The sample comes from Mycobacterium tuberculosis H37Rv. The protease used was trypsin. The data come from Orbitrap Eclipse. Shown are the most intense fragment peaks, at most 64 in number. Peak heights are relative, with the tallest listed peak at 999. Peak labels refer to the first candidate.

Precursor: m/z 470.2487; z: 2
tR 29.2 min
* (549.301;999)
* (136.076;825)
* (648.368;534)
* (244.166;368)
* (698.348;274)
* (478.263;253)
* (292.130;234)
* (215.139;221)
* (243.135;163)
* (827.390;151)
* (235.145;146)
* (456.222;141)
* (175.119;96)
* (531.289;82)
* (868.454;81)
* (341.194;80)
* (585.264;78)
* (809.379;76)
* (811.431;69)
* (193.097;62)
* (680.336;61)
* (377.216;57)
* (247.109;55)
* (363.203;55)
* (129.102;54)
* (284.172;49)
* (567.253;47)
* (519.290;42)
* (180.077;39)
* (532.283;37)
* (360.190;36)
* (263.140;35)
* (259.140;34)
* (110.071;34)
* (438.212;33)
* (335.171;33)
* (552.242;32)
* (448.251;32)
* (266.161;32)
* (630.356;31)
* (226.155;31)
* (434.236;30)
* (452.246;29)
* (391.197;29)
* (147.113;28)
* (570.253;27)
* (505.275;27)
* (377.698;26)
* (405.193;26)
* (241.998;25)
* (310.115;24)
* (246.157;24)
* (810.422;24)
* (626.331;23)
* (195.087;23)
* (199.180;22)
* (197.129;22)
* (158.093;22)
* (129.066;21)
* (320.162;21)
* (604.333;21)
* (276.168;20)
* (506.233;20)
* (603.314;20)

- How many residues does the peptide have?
  Residues: 9.

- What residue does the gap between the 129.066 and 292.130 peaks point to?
  With a residue mass of 163.063, tyrosine (Y) matches the gap of 163.064.

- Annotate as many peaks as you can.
  175.12  y1
276.17  y2
377.22  y3
478.26  y4
549.30  y5
648.37  y6
811.43  y7
868.45  y8
129.07  b2
292.13  b3
391.20  b4
158.09  y1-17
259.14  y2-17
360.19  y3-17
531.29  y5-18
630.36  y6-18
363.20  a4
235.15  int YV-28
263.14  int YV
320.16  int GYV
136.08  immonium Y

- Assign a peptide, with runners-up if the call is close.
  AGYVATTTR
Assignment confidence: very strong, 99%

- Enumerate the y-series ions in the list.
  y1, y2, y3, y4, y5, y6, y7 and y8.

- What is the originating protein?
  Probable transcriptional regulatory protein (Rv1460, O53151), residues 180 to 188.

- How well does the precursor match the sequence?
  Error in ppm: +0.7 (calculated m/z 470.2483).

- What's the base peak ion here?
  The ion y5 accounts for m/z 549.301: the last 5 residues (ATTTR), charge 1+.